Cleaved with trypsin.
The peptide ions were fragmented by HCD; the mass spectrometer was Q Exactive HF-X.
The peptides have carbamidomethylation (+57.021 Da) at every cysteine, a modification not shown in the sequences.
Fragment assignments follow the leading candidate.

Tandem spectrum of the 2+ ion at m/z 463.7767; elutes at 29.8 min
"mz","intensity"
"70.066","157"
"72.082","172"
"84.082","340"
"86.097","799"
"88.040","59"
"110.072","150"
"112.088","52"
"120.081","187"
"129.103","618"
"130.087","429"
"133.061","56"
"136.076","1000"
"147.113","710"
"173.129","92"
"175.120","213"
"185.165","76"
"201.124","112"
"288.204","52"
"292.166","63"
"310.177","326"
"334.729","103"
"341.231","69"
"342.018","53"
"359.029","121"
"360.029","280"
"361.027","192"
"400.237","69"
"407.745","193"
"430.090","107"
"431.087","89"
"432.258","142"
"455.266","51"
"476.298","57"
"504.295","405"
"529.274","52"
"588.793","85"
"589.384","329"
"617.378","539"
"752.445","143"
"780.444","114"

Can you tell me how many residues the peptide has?
Peptide length = 7 residues.

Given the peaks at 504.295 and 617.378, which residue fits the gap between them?
Between the peaks lies a gap of 113.083, matching leucine or isoleucine (L/I), for which the residue mass is 113.084.

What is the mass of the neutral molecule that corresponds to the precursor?
It comes to 925.539 Da, via (m/z − 1.00728) × 2.

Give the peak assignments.
84.082 (imm(K-NH3)) | 86.097 (imm(L/I)) | 112.088 (imm(R-NH3)) | 129.103 (y1-H2O) | 130.087 (y1-NH3) | 136.076 (imm(Y)) | 147.113 (y1) | 292.166 (y2-H2O) | 310.177 (y2) | 341.231 (b3) | 455.266 (precursor-NH3²⁺) | 476.298 (a4) | 504.295 (b4) | 589.384 (a5) | 617.378 (b5) | 752.445 (a6) | 780.444 (b6)

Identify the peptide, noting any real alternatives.
RIAYIYK
Match probability: 95%
Close rivals: none in contention

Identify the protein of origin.
Ribosomal protein L35 (Esi_0391_0021, D7G033), residues 97 to 103.

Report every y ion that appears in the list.
y1 and y2.

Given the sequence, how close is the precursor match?
By calculation the m/z is 463.7765, which means an error of +0.3 ppm.

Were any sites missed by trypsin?
1: after R1.